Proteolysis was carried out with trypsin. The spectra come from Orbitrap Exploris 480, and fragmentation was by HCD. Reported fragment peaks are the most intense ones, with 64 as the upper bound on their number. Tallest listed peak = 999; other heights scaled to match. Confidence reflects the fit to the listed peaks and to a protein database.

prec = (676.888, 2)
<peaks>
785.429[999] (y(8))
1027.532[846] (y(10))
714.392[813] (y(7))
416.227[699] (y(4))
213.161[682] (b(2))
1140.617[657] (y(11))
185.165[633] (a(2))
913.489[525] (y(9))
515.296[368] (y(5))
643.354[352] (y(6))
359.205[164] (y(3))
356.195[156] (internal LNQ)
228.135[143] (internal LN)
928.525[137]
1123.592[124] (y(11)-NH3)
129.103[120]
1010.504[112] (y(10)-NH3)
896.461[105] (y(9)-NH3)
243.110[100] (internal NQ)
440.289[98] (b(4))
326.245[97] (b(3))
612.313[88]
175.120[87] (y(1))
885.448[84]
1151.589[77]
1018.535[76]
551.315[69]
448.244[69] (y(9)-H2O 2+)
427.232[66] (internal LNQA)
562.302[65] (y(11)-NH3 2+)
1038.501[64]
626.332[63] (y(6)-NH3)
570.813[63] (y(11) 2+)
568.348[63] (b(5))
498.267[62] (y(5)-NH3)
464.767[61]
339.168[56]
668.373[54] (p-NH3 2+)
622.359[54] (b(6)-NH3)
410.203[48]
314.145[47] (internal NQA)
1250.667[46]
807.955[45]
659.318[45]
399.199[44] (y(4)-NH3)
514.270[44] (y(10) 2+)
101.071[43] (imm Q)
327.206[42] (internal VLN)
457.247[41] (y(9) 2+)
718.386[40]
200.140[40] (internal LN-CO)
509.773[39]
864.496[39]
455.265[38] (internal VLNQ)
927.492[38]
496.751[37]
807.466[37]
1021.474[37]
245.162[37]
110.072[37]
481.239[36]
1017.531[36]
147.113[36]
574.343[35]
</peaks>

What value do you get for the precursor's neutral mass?
M = (m/z − 1.00728) × 2 = 1351.761 Da.

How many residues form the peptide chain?
The peptide has 13 residues.

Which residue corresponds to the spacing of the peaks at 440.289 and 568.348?
They sit 128.059 apart, and that matches glutamine (Q) (residue mass 128.059).

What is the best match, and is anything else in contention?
{"LVLNQAAQVGPSR": "99%"}

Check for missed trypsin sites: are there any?
Zero.

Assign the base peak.
The ion at m/z 785.429 is y(8), corresponding to the last 8 residues (AAQVGPSR), charge 1+.